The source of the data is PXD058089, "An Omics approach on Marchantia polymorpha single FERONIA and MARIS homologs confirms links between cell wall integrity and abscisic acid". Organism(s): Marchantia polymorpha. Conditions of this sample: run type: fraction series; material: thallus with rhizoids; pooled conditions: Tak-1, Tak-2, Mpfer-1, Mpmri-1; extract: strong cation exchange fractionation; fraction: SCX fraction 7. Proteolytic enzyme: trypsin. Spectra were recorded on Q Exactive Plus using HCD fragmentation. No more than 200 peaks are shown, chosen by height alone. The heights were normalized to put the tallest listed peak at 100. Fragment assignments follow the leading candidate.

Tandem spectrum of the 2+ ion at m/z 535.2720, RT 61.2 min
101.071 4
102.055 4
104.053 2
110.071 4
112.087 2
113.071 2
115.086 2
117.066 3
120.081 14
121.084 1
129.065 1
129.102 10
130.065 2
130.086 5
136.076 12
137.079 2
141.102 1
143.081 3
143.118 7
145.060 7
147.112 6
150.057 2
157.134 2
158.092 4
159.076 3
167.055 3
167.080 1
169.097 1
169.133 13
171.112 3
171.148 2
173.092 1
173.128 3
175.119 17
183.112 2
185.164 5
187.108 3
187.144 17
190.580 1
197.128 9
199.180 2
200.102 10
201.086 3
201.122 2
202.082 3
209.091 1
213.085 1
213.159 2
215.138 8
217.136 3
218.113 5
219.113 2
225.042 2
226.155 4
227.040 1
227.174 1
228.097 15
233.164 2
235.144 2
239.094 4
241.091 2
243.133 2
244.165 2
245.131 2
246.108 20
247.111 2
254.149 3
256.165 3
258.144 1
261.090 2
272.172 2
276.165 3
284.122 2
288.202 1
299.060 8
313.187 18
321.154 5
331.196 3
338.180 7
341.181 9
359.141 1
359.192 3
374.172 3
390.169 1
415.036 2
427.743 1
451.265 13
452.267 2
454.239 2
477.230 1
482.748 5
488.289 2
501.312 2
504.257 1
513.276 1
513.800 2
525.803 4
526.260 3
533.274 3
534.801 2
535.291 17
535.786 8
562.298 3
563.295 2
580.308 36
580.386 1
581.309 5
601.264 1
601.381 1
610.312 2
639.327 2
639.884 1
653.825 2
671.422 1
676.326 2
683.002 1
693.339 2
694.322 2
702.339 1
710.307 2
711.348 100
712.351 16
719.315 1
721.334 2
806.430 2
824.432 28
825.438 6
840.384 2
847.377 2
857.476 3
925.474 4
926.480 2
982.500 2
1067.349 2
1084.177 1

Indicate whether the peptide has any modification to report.
None to report.

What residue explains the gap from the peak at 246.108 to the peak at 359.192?
Between the peaks lies a gap of 113.084, matching leucine or isoleucine (L/I), for which the residue mass is 113.084.

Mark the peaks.
- 102.055: E immonium
- 104.053: M immonium
- 112.087: R-NH3 immonium
- 117.066: a2
- 136.076: Y immonium
- 137.079: Y immonium isotope
- 145.060: b2
- 158.092: y1-NH3
- 159.076: internal-GT
- 175.119: y1
- 187.144: internal-TI-CO
- 197.128: internal-TI-H2O
- 215.138: internal-TI
- 217.136: internal-IM-CO
- 218.113: a3
- 228.097: b3-H2O
- 243.133: internal-EI
- 245.131: internal-IM
- 246.108: b3
- 247.111: b3 isotope
- 261.090: internal-ME
- 321.154: y2-NH3
- 331.196: a4
- 338.180: y2
- 341.181: b4-H2O
- 359.192: b4
- 374.172: internal-IME
- 451.265: y3
- 452.267: y3 isotope
- 454.239: y7-H2O^2
- 482.748: y8-H2O^2
- 526.260: parent-H2O^2
- 562.298: y4-H2O
- 580.308: y4
- 581.309: y4 isotope
- 601.264: b6-H2O
- 693.339: y5-H2O
- 694.322: y5-NH3
- 711.348: y5
- 712.351: y5 isotope
- 824.432: y6
- 825.438: y6 isotope
- 925.474: y7
- 926.480: y7 isotope
- 982.500: y8

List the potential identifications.
SGTIMEIYR
Confidence: firm, 99%

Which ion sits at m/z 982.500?
What appears at m/z 982.500 is y8, namely the last 8 residues (GTIMEIYR), charge 1+.

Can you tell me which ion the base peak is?
The signal at m/z 711.348 is annotated y5: the last 5 residues (MEIYR), charge 1+.

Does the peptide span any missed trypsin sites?
Missed cleavages: none.